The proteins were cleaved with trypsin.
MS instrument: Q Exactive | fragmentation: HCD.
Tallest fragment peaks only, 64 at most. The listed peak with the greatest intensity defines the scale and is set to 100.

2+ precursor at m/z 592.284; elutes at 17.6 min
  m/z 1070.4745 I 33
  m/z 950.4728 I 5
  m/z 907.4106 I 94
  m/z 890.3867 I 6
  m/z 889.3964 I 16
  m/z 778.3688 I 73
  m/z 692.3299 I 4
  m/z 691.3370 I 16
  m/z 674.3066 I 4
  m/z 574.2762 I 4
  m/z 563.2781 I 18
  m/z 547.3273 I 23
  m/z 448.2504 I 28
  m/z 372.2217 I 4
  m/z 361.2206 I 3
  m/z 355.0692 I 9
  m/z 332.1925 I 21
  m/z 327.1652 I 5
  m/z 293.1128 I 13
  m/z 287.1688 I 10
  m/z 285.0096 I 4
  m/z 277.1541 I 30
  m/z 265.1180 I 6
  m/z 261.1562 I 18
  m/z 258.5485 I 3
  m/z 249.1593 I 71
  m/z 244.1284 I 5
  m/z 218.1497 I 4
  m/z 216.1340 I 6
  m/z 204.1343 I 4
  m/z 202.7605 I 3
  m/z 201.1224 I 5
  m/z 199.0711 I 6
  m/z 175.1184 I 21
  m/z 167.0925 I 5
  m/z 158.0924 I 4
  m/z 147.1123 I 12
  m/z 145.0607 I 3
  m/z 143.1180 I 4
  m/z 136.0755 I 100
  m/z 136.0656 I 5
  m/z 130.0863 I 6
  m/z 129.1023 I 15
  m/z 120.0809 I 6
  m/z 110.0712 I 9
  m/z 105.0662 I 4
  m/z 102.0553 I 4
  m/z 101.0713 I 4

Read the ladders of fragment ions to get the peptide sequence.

With m/z 592.284 and charge 2+, the precursor has a neutral mass of 1182.553 Da.

y series, C-terminal residue first, counted from water plus a proton (19.018):
y1 175.1184: +156.1006 = R
y3 361.2206: +186.1022 = tentatively S + V, order unknown
y4 448.2504: +87.0298 = S
y5 563.2781: +115.0277 = D
y6 691.3370: +128.0589 = Q
y7 778.3688: +87.0318 = S
y8 907.4106: +129.0418 = E
y9 1070.4745: +163.0639 = Y
Gap between the last y ion and the whole peptide (MH+): 113.09 = L/I

The steps fix LYESQDS(186.1022 Da)R, where a mass stands for residues that they leave open. L is written for L/I.

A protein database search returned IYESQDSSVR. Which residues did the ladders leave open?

SV weighs 186.100, for the gap of 186.1022.
The whole peptide comes to 1182.552 Da, against 1182.553 measured.

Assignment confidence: 0.99
Labelled peaks: imm Y = 136.0755, y(8) = 907.4106, y(7) = 778.3688, a(2) = 249.1593, y(9) = 1070.4745, b(2) = 277.1541, y(4) = 448.2504, y(1) = 175.1184, y(5) = 563.2781, y(8)-H2O = 889.3964, y(6) = 691.3370, YE internal = 293.1128, y(8)-NH3 = 890.3867, YE-CO internal = 265.1180, imm Q = 101.0713, imm E = 102.0553, y(1)-NH3 = 158.0924, y(6)-NH3 = 674.3066, y(3) = 361.2206